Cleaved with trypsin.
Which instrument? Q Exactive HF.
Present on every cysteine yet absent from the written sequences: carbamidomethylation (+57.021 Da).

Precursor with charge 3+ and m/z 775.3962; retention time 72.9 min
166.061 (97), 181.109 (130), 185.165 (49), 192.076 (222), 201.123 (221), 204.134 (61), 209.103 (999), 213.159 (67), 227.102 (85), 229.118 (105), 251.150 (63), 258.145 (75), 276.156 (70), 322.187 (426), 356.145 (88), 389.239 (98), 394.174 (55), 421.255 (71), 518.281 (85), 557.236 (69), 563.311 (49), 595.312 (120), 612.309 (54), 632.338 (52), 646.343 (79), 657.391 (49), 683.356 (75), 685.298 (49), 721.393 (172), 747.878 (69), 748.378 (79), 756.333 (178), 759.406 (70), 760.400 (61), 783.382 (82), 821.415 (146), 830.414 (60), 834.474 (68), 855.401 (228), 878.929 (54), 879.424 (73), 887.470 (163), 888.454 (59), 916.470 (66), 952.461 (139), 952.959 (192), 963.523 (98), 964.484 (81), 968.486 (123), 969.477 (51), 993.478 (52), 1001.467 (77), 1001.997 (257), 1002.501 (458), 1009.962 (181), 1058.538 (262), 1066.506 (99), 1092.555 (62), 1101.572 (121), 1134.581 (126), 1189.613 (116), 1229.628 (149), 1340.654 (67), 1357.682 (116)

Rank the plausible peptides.
* AHIVFDFHQQVDQLQELEK (99%)

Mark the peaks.
209.103 → b2
1002.501 → y8
322.187 → b3
1058.538 → y17^2
1001.997 → y16^2
952.959 → y15^2 iso1
887.470 → y7
1229.628 → y10
821.415 → y13^2
952.461 → y15^2
181.109 → a2
968.486 → b16^2
1101.572 → y9
1357.682 → y11
389.239 → y3
518.281 → y4
783.382 → b13^2
748.378 → y12^2 iso1
646.343 → y5
258.145 → y2-H2O
683.356 → b6
879.424 → y14^2 iso1
421.255 → b4
276.156 → y2
747.878 → y12^2
1340.654 → y11-NH3
213.159 → internal IV
251.150 → internal HI
830.414 → b7
612.309 → b10^2
878.929 → y14^2
993.478 → y16-NH3^2
185.165 → internal IV-CO
Further peaks fit a co-eluting peptide: VSTSQGDKIFAPEEISAM[Oxidation]VLGK (3+, m/z 775.07): y2 204.134, y7 721.393, y8 834.474, b9 916.470, y9 963.523, y10 1092.555, b11 1134.581, y11 1189.613